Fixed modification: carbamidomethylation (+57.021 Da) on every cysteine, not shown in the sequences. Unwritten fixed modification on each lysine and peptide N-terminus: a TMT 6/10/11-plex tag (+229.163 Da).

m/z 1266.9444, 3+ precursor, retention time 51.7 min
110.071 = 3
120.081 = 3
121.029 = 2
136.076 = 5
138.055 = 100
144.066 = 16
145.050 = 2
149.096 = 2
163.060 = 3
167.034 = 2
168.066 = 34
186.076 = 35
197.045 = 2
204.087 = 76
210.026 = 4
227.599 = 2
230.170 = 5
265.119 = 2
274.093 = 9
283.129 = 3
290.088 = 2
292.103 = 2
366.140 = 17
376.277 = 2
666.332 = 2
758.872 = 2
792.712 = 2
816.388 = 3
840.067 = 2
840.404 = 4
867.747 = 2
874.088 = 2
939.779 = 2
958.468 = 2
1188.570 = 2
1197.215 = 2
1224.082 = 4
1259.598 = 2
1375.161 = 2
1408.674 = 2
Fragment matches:
mz,ion
110.07,immonium H
120.08,immonium F
136.08,immonium Y
230.17,cleaved tag
265.12,y2-H2O
283.13,y2
666.33,b10 2+
758.87,b12 2+
840.40,b13 2+
958.47,b15 2+
1188.57,b21 2+
1224.08,b22 2+
1259.60,b23 2+
1408.67,b26-H2O 2+
Peptide candidates:
1. RAMANCQAAQGQYVHTGSSGAAATQSLFTASYTY [60%]
2. another sequence or form [40%]

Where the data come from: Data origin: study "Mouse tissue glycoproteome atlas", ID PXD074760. Sample species: Mus musculus. Sample details: strain: C57BL/6N; material: small intestine; extract: glycopeptide enriched (ZIC-HILIC); sex: 5 male and 5 female mice plus pooled reference in one TMT set. Enzyme: trypsin. Note that the data were acquired on Orbitrap Exploris 240 with HCD fragmentation.